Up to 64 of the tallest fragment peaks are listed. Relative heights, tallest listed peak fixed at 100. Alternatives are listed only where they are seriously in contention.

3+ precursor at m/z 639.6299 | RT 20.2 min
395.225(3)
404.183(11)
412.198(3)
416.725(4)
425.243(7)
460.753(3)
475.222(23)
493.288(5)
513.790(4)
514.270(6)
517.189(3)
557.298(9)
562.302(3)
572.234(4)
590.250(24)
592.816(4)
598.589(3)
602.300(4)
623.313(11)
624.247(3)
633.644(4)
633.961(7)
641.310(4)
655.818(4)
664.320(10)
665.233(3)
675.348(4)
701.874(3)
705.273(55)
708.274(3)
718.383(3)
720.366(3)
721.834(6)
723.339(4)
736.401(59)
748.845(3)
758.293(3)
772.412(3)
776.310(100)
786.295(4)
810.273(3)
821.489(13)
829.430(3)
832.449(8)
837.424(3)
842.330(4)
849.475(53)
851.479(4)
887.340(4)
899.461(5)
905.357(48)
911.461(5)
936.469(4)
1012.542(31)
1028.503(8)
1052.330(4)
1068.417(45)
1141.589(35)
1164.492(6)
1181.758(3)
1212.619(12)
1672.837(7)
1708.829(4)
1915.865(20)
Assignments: 404.18 (y4+), 475.22 (y5+), 590.25 (y6+), 705.27 (y7+), 776.31 (y8+), 905.36 (y9+), 1068.42 (y10+), 623.31 (b6+), 736.40 (b7+), 849.48 (b8+), 425.24 (b8++), 1012.54 (b9+), 1141.59 (b10+), 1212.62 (b11+), 664.32 (b12++), 721.83 (b13++), 572.23 (y6-H2O+), 758.29 (y8-H2O+), 887.34 (y9-H2O+), 1164.49 (y11-NH3+), 723.34 (y14-NH3++), 718.38 (b7-H2O+), 832.45 (b8-NH3+), 416.73 (b8-NH3++), 655.82 (b12-NH3++), 748.85 (b14-NH3++), 821.49 (a8+), 633.96 (p-NH3+++)
Possible sequences:
1) NPDKPAIIYEADDAGDGR - 99%
Modified residues: none | Chemical formula: C81H125N23O31 | Share of listed intensity explained: 79% | Bond coverage: 9 of 17 | From protein: Acetyl-coenzyme A synthetase (PDIGIT_LOCUS1017, A0A9W4XPM5) | Protein positions: 109-126 | Neutral mass: 1915.868 Da | Order not shown by the fragments: N1-A6, G15-R18

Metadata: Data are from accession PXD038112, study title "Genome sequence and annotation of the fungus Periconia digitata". This one is from Periconia digitata. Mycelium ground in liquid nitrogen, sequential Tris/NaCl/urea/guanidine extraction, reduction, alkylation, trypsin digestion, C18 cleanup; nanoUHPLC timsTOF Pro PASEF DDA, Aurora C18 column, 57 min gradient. Experimental condition: strain: Y3 (CNCM I-4278); material: mycelium. Proteins were digested with trypsin. Analysis was carried out on timsTOF Pro.